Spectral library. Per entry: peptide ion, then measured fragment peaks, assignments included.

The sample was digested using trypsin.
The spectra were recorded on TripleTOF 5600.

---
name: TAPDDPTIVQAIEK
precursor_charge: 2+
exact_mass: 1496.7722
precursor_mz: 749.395
MZ: [185.119, 258.130, 276.158, 284.151, 296.142, 299.160, 314.184, 324.157, 328.112, 334.142, 341.170, 343.145, 348.149, 354.177, 357.185, 384.184, 397.190, 411.208, 416.201, 432.212, 434.191, 442.251, 460.275, 464.243, 490.243, 503.242, 524.235, 526.229, 556.338, 571.309, 588.338, 621.287, 639.302, 655.299, 667.348, 687.396, 702.366, 704.347, 705.384, 711.363, 725.378, 728.365, 732.347, 746.399, 761.369, 771.369, 782.401, 800.488, 804.346, 821.438, 829.430, 836.342, 846.430, 865.470, 870.458, 883.478, 886.449, 892.424, 901.543, 919.498, 921.518, 935.506, 937.470, 940.471, 947.463, 980.524, 992.477, 996.578, 997.560, 998.592, 1020.520, 1033.488, 1047.549, 1054.536, 1072.571, 1101.589, 1113.623, 1141.553, 1179.556, 1181.599, 1183.641, 1221.623, 1227.665, 1228.632, 1325.682, 1325.700, 1389.659, 1396.723, 1461.752, 1477.784, 1479.726, 1597.736]
rel: [178, 184, 314, 352, 201, 156, 200, 185, 679, 156, 258, 158, 156, 178, 168, 180, 229, 229, 168, 156, 158, 201, 200, 158, 162, 156, 196, 290, 174, 200, 384, 184, 223, 170, 150, 612, 101, 134, 162, 98, 111, 179, 168, 258, 95, 134, 140, 156, 95, 90, 359, 101, 134, 152, 117, 251, 275, 111, 179, 89, 117, 89, 134, 111, 89, 111, 112, 235, 68, 999, 111, 89, 95, 112, 89, 111, 223, 111, 95, 76, 89, 89, 184, 67, 235, 365, 45, 195, 95, 103, 120, 126]
annotation: [null, null, "y2", null, null, null, null, null, "int. PDD", null, null, null, null, null, null, null, null, null, null, null, null, null, "y4", null, null, null, null, null, null, "y5-NH3", "y5", null, "int. PDDPTI", null, null, "y6", null, null, null, null, null, null, null, null, null, null, null, "y7", null, null, null, null, null, null, null, null, null, "b9-H2O", "y8", null, null, null, null, null, null, null, null, null, null, "y9", "b10-H2O", null, null, null, null, null, "y10", null, null, null, null, null, null, "y11", null, "y12", null, "y13", null, null, null, null]
ID confidence: good

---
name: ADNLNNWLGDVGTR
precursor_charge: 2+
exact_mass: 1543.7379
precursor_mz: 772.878
MZ: [185.141, 212.100, 226.120, 227.118, 228.132, 244.107, 251.131, 254.148, 272.130, 273.129, 283.119, 284.126, 286.132, 298.159, 301.111, 316.154, 333.183, 351.202, 353.166, 365.156, 368.187, 369.182, 386.208, 414.201, 415.204, 432.258, 466.196, 483.226, 502.243, 511.259, 517.291, 525.248, 527.265, 528.239, 530.263, 531.300, 538.285, 547.285, 551.239, 569.263, 580.247, 582.326, 597.291, 604.304, 608.250, 620.322, 625.273, 628.323, 642.291, 650.353, 675.355, 709.357, 711.371, 717.394, 726.396, 740.346, 748.314, 754.400, 759.358, 767.389, 770.448, 777.326, 785.426, 794.338, 804.396, 809.370, 811.334, 816.411, 820.397, 828.383, 870.468, 879.396, 886.442, 890.425, 900.368, 903.472, 907.406, 914.514, 924.430, 926.505, 933.463, 966.421, 1000.509, 1017.520, 1019.501, 1027.515, 1046.553, 1094.533, 1096.470, 1107.545, 1114.533, 1131.557, 1141.527, 1142.511, 1174.625, 1216.644, 1244.656, 1358.679, 1480.819, 1544.807]
rel: [99, 77, 117, 92, 88, 121, 77, 77, 88, 88, 81, 77, 110, 107, 342, 269, 295, 106, 132, 110, 118, 117, 178, 206, 235, 938, 117, 154, 99, 181, 88, 96, 77, 162, 63, 62, 88, 177, 62, 77, 148, 81, 110, 999, 146, 77, 135, 73, 146, 92, 73, 106, 73, 806, 108, 62, 102, 121, 102, 92, 156, 103, 77, 133, 60, 77, 191, 73, 73, 117, 73, 77, 100, 62, 77, 505, 88, 63, 77, 88, 62, 60, 102, 686, 73, 62, 102, 66, 139, 62, 177, 951, 68, 102, 73, 73, 102, 102, 125, 74]
annotation: [null, null, null, null, null, null, null, null, null, null, null, null, null, null, "b3", null, "y3", null, null, null, null, null, "a4", "b4", null, "y4", null, null, null, null, null, null, null, "b5", "y5-NH3", null, null, "y5", null, null, null, null, null, "y6", null, null, null, null, "b6", null, null, null, null, "y7", null, null, null, null, null, null, null, null, null, null, null, null, "b7-NH3", null, null, null, null, null, "y8-NH3", null, null, "y8", null, null, "b8-NH3", null, null, null, null, "y9", null, null, null, null, "b10-NH3", null, "y10-NH3", "y10", null, null, null, null, "y11", "y12", null, null]
ID confidence: firm